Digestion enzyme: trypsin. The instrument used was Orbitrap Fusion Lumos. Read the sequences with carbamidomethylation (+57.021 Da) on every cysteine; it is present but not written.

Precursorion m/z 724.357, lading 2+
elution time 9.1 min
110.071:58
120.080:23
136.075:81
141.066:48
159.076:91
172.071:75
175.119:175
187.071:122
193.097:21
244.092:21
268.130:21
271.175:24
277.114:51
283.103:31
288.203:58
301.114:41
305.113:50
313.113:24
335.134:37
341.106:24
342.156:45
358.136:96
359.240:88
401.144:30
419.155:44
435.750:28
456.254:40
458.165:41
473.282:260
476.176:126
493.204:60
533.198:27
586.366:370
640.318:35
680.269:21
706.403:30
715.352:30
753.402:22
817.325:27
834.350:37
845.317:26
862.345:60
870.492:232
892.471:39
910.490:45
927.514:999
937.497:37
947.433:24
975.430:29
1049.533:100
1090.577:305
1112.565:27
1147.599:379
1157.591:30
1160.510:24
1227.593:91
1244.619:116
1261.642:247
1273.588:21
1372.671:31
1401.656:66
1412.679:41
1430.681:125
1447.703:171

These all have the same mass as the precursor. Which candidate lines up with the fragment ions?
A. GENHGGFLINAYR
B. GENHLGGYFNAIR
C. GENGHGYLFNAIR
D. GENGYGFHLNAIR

Choice D, GENGYGFHLNAIR. Matched b and y fragment ions: 6 for A, 11 for B, 13 for C and 18 for D.

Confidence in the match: high, 99%
Marked peaks: 175.119: y1 | 288.203: y2 | 359.240: y3 | 473.282: y4 | 586.366: y5 | 870.492: y7 | 435.750: y7++ | 927.514: y8 | 1090.577: y9 | 1147.599: y10 | 1261.642: y11 | 187.071: b2 | 301.114: b3 | 358.136: b4 | 862.345: b8 | 975.430: b9 | 1160.510: b11 | 1273.588: b12 | 271.175: y2-NH3 | 456.254: y4-NH3 | 706.403: y6-NH3 | 910.490: y8-NH3 | 1244.619: y11-NH3 | 1372.671: y12-H2O | 283.103: b3-H2O | 341.106: b4-NH3 | 845.317: b8-NH3 | 159.076: a2 | 834.350: a8 | 947.433: a9 | 715.352: precursor-H2O++ | 1447.703: precursor | 172.071: internal-NG | 244.092: internal-EN | 335.134: internal-NGY | 342.156: internal-GFH | 110.071: H immonium | 120.080: F immonium | 136.075: Y immonium